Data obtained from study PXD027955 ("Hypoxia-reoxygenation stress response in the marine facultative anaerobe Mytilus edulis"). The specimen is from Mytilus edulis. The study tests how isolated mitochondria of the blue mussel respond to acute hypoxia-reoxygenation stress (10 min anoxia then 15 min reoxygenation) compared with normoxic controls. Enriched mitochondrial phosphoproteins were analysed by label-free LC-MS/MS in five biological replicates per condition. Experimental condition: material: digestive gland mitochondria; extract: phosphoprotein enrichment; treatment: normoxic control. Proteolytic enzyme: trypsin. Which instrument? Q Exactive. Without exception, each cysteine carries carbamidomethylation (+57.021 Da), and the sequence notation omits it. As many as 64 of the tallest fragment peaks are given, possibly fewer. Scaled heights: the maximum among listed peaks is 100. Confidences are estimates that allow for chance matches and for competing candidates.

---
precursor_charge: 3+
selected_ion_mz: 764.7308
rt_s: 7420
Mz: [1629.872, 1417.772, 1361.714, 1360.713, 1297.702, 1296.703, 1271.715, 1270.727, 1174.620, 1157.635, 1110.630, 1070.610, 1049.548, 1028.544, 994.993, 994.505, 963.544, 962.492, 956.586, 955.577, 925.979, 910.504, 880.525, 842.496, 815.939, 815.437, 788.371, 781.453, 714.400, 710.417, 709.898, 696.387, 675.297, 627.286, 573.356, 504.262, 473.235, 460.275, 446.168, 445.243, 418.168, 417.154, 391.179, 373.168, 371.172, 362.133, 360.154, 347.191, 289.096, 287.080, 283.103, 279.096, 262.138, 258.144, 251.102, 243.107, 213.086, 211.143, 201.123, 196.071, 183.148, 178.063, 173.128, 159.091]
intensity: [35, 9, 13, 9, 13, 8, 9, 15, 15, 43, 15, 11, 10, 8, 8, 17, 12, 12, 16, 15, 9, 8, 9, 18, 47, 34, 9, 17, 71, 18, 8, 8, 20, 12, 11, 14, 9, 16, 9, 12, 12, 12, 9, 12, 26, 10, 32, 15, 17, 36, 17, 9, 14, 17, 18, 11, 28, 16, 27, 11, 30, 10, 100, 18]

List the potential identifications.
TVGNAGYPDFISDIKPIIEDK - high

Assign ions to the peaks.
173.128	a2
201.123	b2
243.107	int GNA
258.144	b3
262.138	y2
360.154	int PDF
373.168	y3-H2O
391.179	y3
473.235	int PDFI
504.262	y4
675.297	int PDFISD
696.387	y6-H2O
714.400	y6
815.437	y14++
815.939	y14++ isotope
842.496	y7
955.577	y8
956.586	y8 isotope
1070.610	y9
1157.635	y10
1270.727	y11
1629.872	y14
Likely also present: GSCPICQQWFM[Oxidation]VAHLLAEK, charge 3, m/z 764.36; its peaks: y3 347.191, y4 460.275, y5 573.356, y6 710.417, y7 781.453, y8 880.525, y10 1174.620